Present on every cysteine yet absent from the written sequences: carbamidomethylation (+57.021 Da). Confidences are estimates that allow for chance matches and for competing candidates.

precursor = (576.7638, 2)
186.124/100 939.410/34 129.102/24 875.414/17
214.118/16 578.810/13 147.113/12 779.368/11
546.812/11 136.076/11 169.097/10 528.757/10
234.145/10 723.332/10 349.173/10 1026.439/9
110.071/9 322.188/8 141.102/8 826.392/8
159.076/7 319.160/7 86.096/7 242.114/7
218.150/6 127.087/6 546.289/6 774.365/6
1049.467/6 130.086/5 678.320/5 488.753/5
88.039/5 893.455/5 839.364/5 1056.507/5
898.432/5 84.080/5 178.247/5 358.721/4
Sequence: NVTDM(+15.99)NLDSK
Posterior probability: 0.99
Modifications: oxidation on M5
Chemical formula: C45H77N13O20S
Theoretical neutral mass: 1151.5129 Da
Share of listed intensity explained: 57%
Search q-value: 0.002
Source protein: Uncharacterized protein (CTM62_04450, A0A2D3M3Q3)
Neutral mass: 1151.513 Da
Termini: one end was not made by the enzyme
Ions assigned: 186.124 = a2+; 939.410 = y8+; 129.102 = y1-H2O+; 875.414 = y8-CH4SO+; 214.118 = b2+; 147.113 = y1+; 234.145 = y2+; 723.332 = y6+; 349.173 = y3+; 86.096 = imm L/I; 774.365 = y7-CH4SO+; 130.086 = y1-NH3+; 88.039 = imm D; 84.080 = imm K-NH3

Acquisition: The sample analysed here came from Prevotella intermedia ATCC 25611 = DSM 20706. Conditions of this sample: strain: ATCC 25611. Peptides were produced with trypsin as the protease. The mass spectrometer used for acquisition was Orbitrap Fusion Lumos.